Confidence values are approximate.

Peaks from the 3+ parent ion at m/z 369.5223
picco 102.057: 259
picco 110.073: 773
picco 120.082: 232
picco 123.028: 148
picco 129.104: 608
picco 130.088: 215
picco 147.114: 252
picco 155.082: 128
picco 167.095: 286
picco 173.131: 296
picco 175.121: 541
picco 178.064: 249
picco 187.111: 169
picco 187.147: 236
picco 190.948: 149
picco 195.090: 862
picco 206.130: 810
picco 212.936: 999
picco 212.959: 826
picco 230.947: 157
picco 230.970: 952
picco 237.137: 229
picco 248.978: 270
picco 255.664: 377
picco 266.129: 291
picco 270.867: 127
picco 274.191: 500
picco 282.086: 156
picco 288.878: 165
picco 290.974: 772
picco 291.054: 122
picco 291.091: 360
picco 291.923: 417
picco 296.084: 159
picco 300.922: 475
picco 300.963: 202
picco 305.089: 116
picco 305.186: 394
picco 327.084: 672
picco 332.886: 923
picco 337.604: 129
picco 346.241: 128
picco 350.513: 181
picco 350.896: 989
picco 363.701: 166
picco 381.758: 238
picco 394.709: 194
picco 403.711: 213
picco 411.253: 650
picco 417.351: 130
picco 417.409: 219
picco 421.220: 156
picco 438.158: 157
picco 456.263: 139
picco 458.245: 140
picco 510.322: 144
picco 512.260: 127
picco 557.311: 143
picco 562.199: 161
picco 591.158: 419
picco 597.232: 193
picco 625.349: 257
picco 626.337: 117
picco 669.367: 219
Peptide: GHADTDVHVR - secure
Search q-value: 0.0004
Taxon: Leuconostoc gelidum
Observed mass: 1105.545 Da
Residues whose order the peaks leave open: none
Peaks accounted for: 110.073 = imm(H), 167.095 = a2, 175.121 = y1, 195.090 = b2, 206.130 = y3++, 255.664 = y4++, 266.129 = b3, 274.191 = y2, 350.513 = y9+++, 363.701 = y6++, 411.253 = y3, 421.220 = y7++, 510.322 = y4, 597.232 = b6, 625.349 = y5

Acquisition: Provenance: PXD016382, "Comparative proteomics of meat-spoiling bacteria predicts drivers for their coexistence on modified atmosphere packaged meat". Sample conditions: material: bacterial cells; medium: meat simulation medium; time: exponential growth phase. Proteins were subjected to digestion with trypsin. Spectra from Q Exactive HF-X, fragmentation method HCD.